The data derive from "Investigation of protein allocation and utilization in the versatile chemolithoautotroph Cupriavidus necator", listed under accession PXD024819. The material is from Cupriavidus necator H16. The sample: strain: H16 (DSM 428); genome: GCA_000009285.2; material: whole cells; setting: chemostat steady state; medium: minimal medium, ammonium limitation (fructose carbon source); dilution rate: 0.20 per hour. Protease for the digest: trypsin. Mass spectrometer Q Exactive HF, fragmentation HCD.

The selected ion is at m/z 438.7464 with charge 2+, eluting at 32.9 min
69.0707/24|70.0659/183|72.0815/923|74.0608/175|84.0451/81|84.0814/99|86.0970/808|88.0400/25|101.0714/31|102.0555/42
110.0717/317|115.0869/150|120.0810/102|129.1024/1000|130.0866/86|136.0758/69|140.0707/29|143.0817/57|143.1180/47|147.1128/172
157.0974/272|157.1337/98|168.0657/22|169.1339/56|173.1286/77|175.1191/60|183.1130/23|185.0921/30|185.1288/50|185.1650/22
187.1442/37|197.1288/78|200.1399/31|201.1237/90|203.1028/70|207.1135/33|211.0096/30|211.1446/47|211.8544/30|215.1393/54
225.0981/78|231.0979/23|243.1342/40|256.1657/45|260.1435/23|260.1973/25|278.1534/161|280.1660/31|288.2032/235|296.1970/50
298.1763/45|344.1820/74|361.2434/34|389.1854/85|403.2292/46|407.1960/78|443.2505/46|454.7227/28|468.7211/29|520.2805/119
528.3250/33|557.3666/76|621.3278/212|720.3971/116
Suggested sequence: GVVTIEMK
How sure: 99%
PTMs: none; Elemental formula: C38H69N9O12S; Share of listed intensity explained: 68%; Cleavages seen: 6 of 7; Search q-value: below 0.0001
Annotation: y1 at 147.1128; y2 at 278.1534; y3 at 407.1960; y4 at 520.2805; y5 at 621.3278; y6 at 720.3971; b2 at 157.0974; b3 at 256.1657; y1-17 at 130.0866; y2-18 at 260.1435; y3-18 at 389.1854; a2 at 129.1024; int. VT-28 at 173.1286; int. VT-18 at 183.1130; int. TI-28 at 187.1442; int. TI-18 at 197.1288; int. VT at 201.1237; int. TI at 215.1393; int. IE at 243.1342; int. TIE at 344.1820; int. VTIE at 443.2505; immonium V at 72.0815; immonium T at 74.0608; immonium E-18 at 84.0451; immonium K-17 at 84.0814; immonium L/I at 86.0970; immonium E at 102.0555